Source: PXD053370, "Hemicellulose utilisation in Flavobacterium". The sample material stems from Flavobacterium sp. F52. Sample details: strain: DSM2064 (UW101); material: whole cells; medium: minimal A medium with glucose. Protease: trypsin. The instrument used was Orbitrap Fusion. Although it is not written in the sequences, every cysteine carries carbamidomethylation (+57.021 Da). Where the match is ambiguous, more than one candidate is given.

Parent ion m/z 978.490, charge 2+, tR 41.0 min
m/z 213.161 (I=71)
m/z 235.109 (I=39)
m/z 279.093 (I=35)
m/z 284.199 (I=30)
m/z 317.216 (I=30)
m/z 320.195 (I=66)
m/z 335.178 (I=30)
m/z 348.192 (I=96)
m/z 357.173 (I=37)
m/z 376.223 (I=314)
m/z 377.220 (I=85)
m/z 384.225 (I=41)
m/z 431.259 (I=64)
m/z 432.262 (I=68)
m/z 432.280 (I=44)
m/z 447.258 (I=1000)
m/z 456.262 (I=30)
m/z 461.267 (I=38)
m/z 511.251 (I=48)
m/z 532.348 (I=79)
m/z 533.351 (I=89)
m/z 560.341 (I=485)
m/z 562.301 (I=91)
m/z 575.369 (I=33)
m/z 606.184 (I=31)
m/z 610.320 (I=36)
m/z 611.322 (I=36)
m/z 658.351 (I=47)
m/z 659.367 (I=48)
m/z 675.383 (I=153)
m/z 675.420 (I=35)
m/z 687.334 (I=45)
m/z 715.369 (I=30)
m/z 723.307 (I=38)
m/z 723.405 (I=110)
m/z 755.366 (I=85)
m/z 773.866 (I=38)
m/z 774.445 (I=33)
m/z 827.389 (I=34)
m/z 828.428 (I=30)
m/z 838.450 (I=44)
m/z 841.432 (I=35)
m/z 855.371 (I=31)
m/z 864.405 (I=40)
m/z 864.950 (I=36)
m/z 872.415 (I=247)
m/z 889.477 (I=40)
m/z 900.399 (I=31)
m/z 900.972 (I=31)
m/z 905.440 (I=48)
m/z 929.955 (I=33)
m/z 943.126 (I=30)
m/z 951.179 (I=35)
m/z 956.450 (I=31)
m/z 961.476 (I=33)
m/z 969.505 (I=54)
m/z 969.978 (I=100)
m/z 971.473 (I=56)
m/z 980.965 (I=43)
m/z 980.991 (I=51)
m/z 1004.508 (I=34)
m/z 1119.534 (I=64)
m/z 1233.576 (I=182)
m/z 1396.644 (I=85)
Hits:
1. VIYAIYNDDDVLMNAVK | firm, 99%
PTMs: none; Formula: C88H138N20O28S; Monoisotopic mass: 1954.9710 Da; Bonds covered: 13 of 16; Order not shown by the fragments: V1-I2, A15-K17
Assigned peaks:
213.16  b(2)
235.11  int(YA)
317.22  y(3)
348.19  int(IYA)
376.22  b(3)
431.26  y(4)
447.26  b(4)
511.25  int(YAIY)
532.35  a(5)
560.34  b(5)
562.30  y(5)
658.35  y(6)-17
675.38  y(6)
723.41  b(6)
755.37  y(13)^2+
774.45  y(7)
872.42  y(15)^2+
889.48  y(8)
969.98  prec-17^2+
1004.51  y(9)
1119.53  y(10)
1233.58  y(11)
1396.64  y(12)